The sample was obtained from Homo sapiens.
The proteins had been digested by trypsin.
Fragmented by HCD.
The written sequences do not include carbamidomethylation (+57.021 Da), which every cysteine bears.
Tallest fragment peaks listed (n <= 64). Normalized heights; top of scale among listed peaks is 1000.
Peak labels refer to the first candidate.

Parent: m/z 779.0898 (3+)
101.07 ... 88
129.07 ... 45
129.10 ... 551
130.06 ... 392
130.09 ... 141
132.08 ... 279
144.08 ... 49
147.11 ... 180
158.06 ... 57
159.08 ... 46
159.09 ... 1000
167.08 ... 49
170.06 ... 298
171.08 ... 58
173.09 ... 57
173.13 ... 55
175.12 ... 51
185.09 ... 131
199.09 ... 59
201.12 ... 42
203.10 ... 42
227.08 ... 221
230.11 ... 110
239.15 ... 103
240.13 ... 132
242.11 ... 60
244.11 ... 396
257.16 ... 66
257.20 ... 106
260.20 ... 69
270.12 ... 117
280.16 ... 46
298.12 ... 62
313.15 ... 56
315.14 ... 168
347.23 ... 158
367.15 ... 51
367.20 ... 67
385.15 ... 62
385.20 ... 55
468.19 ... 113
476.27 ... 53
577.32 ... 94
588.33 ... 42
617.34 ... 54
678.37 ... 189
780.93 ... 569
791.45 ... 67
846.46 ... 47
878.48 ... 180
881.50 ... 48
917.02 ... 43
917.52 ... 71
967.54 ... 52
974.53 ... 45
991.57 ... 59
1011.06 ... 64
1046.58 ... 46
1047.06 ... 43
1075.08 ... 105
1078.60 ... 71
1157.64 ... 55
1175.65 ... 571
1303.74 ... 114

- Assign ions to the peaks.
  immonium Q (101.07) | internal GA (129.07) | y1-H2O (129.10) | y1-NH3 (130.09) | y1 (147.11) | internal AS (159.08) | immonium W (159.09) | internal PS-H2O (167.08) | internal TA (173.09) | internal SI-CO (173.13) | internal PS (185.09) | internal SI (201.12) | internal TT (203.10) | internal TQ (230.11) | b2 (244.11) | internal QK (257.16) | internal KK (257.20) | y2 (260.20) | b3 (315.14) | y3 (347.23) | y4 (476.27) | y5 (577.32) | y11^2 (588.33) | y6 (678.37) | y7 (791.45) | y8 (878.48) | y16^2 (881.50) | y17^2 (917.02) | y17^2 13C (917.52) | y18^2 (967.54) | y9 (991.57) | y19^2 (1011.06) | y20^2 (1046.58) | y21^2 (1075.08) | y10 (1078.60) | y11-H2O (1157.64) | y11 (1175.65) | y12 (1303.74)

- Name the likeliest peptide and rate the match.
  WGASTATTQKKPSISITTESLK, probability 0.99